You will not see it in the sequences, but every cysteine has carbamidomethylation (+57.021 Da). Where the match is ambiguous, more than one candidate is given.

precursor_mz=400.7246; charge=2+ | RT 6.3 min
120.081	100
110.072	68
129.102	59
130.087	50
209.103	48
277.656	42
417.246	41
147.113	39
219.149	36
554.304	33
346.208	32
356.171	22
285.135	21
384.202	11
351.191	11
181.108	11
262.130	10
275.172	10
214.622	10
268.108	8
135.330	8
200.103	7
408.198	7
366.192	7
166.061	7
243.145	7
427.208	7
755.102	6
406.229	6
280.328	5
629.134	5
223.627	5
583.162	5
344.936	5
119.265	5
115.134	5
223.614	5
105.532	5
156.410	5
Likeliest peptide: VFHAAGAK [very high]
Mods: none
Monoisotopic mass: 799.4341 Da
Precursor error: +0.7 ppm
Intensity explained: 85%
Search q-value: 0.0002
From protein: Dehydrogenase/reductase SDR family member 7B (Dhrs7b, Q99J47)
Species: Mus musculus
Precursor neutral mass: 799.435 Da
Order taken from the database: G6-A7
Identified fragments:
147.113  y1
275.172  y3
346.208  y4
417.246  y5
554.304  y6
277.656  y6^2
351.191  y7^2
384.202  b3
129.102  y1-H2O
130.087  y1-NH3
366.192  b3-H2O
219.149  a2
181.108  internal-HA-CO
200.103  internal-AAG
209.103  internal-HA
285.135  internal-FH
356.171  internal-FHA
427.208  internal-FHAA
110.072  immonium H
120.081  immonium F

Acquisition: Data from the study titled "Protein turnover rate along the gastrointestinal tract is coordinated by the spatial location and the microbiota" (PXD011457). The analysed material came from Mus musculus. The sample: fraction: SAX fraction pH 11. The protein sample was treated with trypsin for digestion. Dissociation method: HCD.